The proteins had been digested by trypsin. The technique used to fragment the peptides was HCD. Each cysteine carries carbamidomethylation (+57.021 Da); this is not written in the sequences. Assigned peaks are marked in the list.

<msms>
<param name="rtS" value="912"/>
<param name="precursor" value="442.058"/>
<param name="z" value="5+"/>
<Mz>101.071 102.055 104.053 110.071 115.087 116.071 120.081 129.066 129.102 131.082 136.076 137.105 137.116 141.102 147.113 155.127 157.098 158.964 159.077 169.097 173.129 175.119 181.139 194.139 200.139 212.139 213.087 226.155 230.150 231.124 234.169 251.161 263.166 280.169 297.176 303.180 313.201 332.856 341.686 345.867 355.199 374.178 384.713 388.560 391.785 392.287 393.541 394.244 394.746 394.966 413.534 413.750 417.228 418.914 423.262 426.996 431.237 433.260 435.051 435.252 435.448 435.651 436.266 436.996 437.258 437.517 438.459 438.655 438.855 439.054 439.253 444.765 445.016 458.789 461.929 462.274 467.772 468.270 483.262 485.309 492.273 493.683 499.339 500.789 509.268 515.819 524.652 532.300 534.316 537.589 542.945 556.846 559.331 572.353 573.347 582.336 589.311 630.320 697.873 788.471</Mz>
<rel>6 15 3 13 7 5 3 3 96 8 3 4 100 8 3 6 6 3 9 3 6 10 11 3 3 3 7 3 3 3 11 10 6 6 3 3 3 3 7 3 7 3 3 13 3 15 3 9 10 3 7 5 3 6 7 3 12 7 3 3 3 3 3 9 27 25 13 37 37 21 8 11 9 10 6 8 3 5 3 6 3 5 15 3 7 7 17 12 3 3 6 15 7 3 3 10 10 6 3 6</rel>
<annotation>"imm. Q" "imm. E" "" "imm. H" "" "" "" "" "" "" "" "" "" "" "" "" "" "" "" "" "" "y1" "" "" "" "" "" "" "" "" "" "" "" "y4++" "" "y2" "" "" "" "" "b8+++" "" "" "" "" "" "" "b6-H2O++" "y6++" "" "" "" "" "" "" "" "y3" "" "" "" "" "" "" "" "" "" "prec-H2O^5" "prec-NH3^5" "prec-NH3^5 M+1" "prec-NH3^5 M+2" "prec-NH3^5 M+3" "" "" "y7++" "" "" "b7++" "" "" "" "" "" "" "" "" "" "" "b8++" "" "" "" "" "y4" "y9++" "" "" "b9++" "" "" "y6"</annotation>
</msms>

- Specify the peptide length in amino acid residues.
  It contains 17 residues.

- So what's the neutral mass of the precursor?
  2205.254 Da, from (m/z − 1.00728) × 5.

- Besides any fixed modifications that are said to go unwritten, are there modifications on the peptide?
  Nope.

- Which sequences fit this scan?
  RRLNKHEENLKTKKQQR, 99%

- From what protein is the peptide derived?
  Large ribosomal subunit protein uL29 (RPL35, P42766), residues 93 to 109.

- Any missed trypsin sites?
  Missed sites: 6, after R1, R2, K5, K11, K13 and K14.

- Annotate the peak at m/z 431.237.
  Assignment for m/z 431.237: y3, i.e. the last 3 residues (QQR), charge 1+.

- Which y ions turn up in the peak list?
  y1, y2, y3, y4, y6, y7 and y9.